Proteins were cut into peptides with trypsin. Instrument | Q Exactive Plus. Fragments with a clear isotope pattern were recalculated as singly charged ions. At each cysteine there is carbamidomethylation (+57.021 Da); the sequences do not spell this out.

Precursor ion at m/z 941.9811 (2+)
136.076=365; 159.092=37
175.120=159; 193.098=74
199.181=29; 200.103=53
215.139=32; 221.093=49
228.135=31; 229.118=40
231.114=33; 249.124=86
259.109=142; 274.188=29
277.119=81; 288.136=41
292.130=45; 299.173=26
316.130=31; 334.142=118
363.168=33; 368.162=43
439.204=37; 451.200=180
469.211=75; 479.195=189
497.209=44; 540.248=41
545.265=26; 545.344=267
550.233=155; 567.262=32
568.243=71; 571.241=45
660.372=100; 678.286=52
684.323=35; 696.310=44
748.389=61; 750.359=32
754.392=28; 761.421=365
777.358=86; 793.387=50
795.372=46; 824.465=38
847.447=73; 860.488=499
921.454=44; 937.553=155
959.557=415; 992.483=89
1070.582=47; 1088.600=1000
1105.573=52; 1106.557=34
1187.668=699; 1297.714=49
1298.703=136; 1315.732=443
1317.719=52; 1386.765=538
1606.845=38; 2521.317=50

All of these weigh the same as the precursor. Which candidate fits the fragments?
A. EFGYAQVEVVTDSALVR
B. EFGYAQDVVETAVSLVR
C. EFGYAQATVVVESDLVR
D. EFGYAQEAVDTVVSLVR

Option A.

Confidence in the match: 99%
Fragment matches: 175.120 y1 | 274.188 y2 | 545.344 y5 | 660.372 y6 | 761.421 y7 | 860.488 y8 | 959.557 y9 | 1088.600 y10 | 1187.668 y11 | 1315.732 y12 | 1386.765 y13 | 1606.845 y15 | 277.119 b2 | 334.142 b3 | 497.209 b4 | 568.243 b5 | 795.372 b7 | 1070.582 y10-H2O | 1297.714 y12-H2O | 1298.703 y12-NH3 | 259.109 b2-H2O | 316.130 b3-H2O | 479.195 b4-H2O | 550.233 b5-H2O | 678.286 b6-H2O | 777.358 b7-H2O | 249.124 a2 | 469.211 a4 | 540.248 a5 | 193.098 int(GY-CO) | 200.103 int(AQ) | 221.093 int(GY) | 228.135 int(QV) | 229.118 int(VE) | 292.130 int(GYA) | 299.173 int(AQV) | 363.168 int(YAQ) | 368.162 int(FGY) | 439.204 int(FGYA) | 136.076 imm Y